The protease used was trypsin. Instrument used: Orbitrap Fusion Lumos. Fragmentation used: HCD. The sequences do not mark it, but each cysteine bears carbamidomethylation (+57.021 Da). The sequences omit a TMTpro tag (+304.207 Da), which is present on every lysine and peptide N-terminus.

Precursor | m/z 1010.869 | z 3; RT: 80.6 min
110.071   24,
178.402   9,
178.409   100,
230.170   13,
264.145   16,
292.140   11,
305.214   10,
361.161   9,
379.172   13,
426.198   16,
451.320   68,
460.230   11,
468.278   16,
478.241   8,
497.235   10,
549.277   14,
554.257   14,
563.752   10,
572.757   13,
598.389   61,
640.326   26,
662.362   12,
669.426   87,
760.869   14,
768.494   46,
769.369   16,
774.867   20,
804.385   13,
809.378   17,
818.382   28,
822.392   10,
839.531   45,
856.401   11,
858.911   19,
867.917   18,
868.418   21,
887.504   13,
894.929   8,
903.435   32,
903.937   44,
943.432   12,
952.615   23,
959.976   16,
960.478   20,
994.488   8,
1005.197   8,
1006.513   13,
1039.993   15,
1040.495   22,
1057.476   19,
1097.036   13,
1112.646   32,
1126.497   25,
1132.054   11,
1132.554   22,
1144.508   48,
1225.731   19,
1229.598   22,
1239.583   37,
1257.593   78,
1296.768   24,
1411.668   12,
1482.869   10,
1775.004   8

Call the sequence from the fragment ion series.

From precursor m/z 1010.869 and charge 3+, the neutral mass comes to 3029.585 Da.

y ions: C-terminus first, starting mass water plus a proton (19.018):
y1 451.320: +432.302 = K(+304.21)
y2 598.389: +147.069 = F
y3 669.426: +71.037 = A
y4 768.494: +99.068 = V
y5 839.531: +71.037 = A
y6 952.615: +113.084 = L/I
y7 1112.646: +160.031 = C(+57.02)
y8 1225.731: +113.085 = L/I
y9 1296.768: +71.037 = A
y11 1482.869: +186.101 = a mass that would fit S + V
What remains between the final y ion and the whole peptide (MH+)? 1547.72 = a stretch that the mass alone does not identify

b ladder (N-terminus first), start = proton (1.007):
b1 468.278: +467.271 = Y with the terminal +304.21
b3 640.326: +172.048 = a mass that would fit D + G
b4 769.369: +129.043 = E
b5 856.401: +87.032 = S
b6 943.432: +87.031 = S
b7 1057.476: +114.044 = N
b8 1144.508: +87.032 = S
b9 1257.593: +113.085 = L/I
b11 1411.668: +154.075 = a mass that would fit G + P

Joining the ladders at b 1411.668 and y 1482.869: 137.06 = H

The steps fix Y<gap 172.048>ESSNSL<gap 154.075>H<gap 186.101>ALCLAVAFK, where a mass stands for residues that they leave open. L stands for leucine or isoleucine, which have the same mass.

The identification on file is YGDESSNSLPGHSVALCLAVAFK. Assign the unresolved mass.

172.048 Da is GD, whose residues add up to 172.048.
154.075 Da is PG, whose residues add up to 154.074.
186.101 Da is SV, whose residues add up to 186.100.
The peptide's calculated mass is 3029.578 Da.

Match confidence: 99%
Ions assigned: 451.320 y1, 598.389 y2, 669.426 y3, 768.494 y4, 839.531 y5, 952.615 y6, 1112.646 y7, 1225.731 y8, 1296.768 y9, 1482.869 y11, 887.504 y14++, 468.278 b1, 640.326 b3, 769.369 b4, 856.401 b5, 943.432 b6, 1057.476 b7, 1144.508 b8, 1257.593 b9, 1411.668 b11, 774.867 b12++, 818.382 b13++, 867.917 b14++, 903.435 b15++, 959.976 b16++, 1039.993 b17++, 1132.054 b19++, 1126.497 b8-H2O, 1239.583 b9-H2O, 809.378 b13-H2O++, 858.911 b14-H2O++, 894.929 b15-NH3++, 1229.598 a9, 1005.197 precursor-NH3+++, 292.140 internal-PGH, 379.172 internal-PGHS, 478.241 internal-PGHSV, 549.277 internal-PGHSVA, 110.071 Imm-H, 305.214 whole tag, 868.418 b14++ isotope, 903.937 b15++ isotope, 960.478 b16++ isotope, 1040.495 b17++ isotope, 1132.554 b19++ isotope